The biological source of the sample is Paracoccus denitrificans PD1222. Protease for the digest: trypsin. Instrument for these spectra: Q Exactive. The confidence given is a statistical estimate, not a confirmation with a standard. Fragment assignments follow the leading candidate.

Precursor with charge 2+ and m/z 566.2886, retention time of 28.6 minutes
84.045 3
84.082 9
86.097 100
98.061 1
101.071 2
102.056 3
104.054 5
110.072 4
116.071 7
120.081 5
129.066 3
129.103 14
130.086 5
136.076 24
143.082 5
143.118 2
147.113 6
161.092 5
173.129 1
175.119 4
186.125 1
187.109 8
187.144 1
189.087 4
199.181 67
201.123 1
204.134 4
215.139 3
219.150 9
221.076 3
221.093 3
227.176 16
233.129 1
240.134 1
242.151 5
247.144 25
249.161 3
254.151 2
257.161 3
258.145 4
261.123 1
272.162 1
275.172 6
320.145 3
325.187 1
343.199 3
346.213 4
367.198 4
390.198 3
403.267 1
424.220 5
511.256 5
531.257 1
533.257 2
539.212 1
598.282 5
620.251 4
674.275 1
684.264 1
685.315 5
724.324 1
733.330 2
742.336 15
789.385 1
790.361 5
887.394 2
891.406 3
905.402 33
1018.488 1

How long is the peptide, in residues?
Number of residues: 11.

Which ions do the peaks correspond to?
y(1) (147.113), y(2) (204.134), y(3) (367.198), y(4) (424.220), y(5) (511.256), y(6) (598.282), y(7) (685.315), y(8) (742.336), y(9) (905.402), y(10) (1018.488), b(2) (227.176), y(1)-H2O (129.103), y(1)-NH3 (130.086), y(2)-H2O (186.125), y(2)-NH3 (187.109), y(8)-H2O (724.324), y(9)-H2O (887.394), a(2) (199.181), int YG (221.093), immonium K-NH3 (84.082), immonium L/I (86.097), immonium Y (136.076)

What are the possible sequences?
1) LIYGSSSGYGK (99%)

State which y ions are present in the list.
y1, y2, y3, y4, y5, y6, y7, y8, y9 and y10.